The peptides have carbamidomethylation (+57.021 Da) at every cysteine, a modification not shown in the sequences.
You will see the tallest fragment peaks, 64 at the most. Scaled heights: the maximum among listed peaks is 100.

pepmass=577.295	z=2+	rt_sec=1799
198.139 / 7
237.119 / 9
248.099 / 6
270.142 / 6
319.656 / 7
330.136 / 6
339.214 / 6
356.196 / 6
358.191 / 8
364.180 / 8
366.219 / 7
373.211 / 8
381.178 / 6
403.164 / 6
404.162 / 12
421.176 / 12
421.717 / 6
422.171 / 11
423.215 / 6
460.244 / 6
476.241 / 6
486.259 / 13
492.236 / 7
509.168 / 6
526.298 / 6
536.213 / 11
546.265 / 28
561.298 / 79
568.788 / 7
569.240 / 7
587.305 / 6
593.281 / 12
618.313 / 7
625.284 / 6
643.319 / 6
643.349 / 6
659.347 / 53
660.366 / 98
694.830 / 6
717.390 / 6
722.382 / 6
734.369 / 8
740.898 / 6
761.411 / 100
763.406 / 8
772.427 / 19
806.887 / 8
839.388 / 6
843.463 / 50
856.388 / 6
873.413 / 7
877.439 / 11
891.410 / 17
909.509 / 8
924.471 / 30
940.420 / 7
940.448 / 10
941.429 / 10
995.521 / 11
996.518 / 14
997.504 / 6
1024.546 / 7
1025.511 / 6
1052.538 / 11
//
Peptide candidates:
- TGAYTVTLDGR (0.99)
Formula: C49H80N14O18
Monoisotopic mass: 1152.5775 Da
Share of listed intensity explained: 40%
Cleavages seen: 7 of 10
Measured neutral mass: 1152.575 Da
Cleavage: one end was not made by the enzyme
Stretches of unproven order: L8-R11
Interpreted peaks: y4 460.244 | y5 561.298 | y6 660.366 | y7 761.411 | y8 924.471 | y9 995.521 | y10 1052.538 | y3-NH3 330.136 | y6-NH3 643.349 | prec-NH3^2+ 568.788

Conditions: The sample was prepared from Homo sapiens. Digestion was done with trypsin. Spectrometer: autoflex.